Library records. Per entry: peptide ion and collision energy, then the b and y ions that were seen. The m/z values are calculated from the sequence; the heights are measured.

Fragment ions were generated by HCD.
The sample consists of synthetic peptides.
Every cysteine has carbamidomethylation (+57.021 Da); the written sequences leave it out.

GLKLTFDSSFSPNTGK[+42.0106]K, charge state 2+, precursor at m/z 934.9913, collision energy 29
ion at 147.113, 0.07 "y1"
ion at 299.208, 0.20 "b3"
ion at 317.218, 0.07 "y2"
ion at 374.240, 0.10 "y3"
ion at 412.292, 0.71 "b4"
ion at 475.287, 0.07 "y4"
ion at 513.340, 0.24 "b5"
ion at 660.408, 0.11 "b6"
ion at 686.383, 1.00 "y6"
ion at 773.415, 0.52 "y7"
ion at 775.435, 0.23 "b7"
ion at 849.938, 0.37 "y15^2"
ion at 920.484, 0.31 "y8"
ion at 1007.516, 0.11 "y9"
ion at 1094.548, 0.52 "y10"
ion at 1096.567, 0.06 "b10"
ion at 1183.599, 0.10 "b11"
ion at 1209.575, 0.57 "y11"
ion at 1356.643, 0.52 "y12"
ion at 1457.691, 0.81 "y13"
ion at 1570.775, 0.34 "y14"

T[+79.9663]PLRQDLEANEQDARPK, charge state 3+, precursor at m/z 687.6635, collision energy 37
ion at 147.113, 0.22 "y1"
ion at 244.166, 0.43 "y2"
ion at 396.176, 0.10 "b6^2"
ion at 400.267, 0.11 "y3"
ion at 471.304, 1.00 "y4"
ion at 586.331, 0.83 "y5"
ion at 714.389, 0.69 "y6"
ion at 835.416, 0.10 "y14^2"
ion at 843.432, 0.45 "y7"
ion at 940.485, 0.34 "y16^2"
ion at 957.475, 0.44 "y8"
ion at 1028.512, 0.39 "y9"
ion at 1157.555, 0.12 "y10"

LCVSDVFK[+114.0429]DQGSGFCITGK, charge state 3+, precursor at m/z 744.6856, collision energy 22
ion at 147.113, 0.05 "y1"
ion at 204.134, 0.06 "y2"
ion at 274.122, 0.53 "b2"
ion at 305.182, 0.08 "y3"
ion at 373.190, 0.13 "b3"
ion at 460.222, 0.03 "b4"
ion at 527.753, 0.03 "y10^2"
ion at 575.249, 0.05 "b5"
ion at 578.297, 0.07 "y5"
ion at 589.779, 0.04 "b9^2"
ion at 653.808, 0.06 "b10^2"
ion at 674.318, 0.09 "b6"
ion at 706.335, 0.18 "y12^2"
ion at 725.365, 0.09 "y6"
ion at 779.870, 0.25 "y13^2"
ion at 782.387, 0.12 "y7"
ion at 821.386, 0.07 "b7"
ion at 829.404, 0.10 "y14^2"
ion at 869.419, 0.11 "y8"
ion at 886.917, 0.09 "y15^2"
ion at 926.440, 0.28 "y9"
ion at 930.433, 0.56 "y16^2"
ion at 979.967, 1.00 "y17^2"
ion at 1059.983, 0.13 "y18^2"
ion at 1169.526, 0.10 "y11"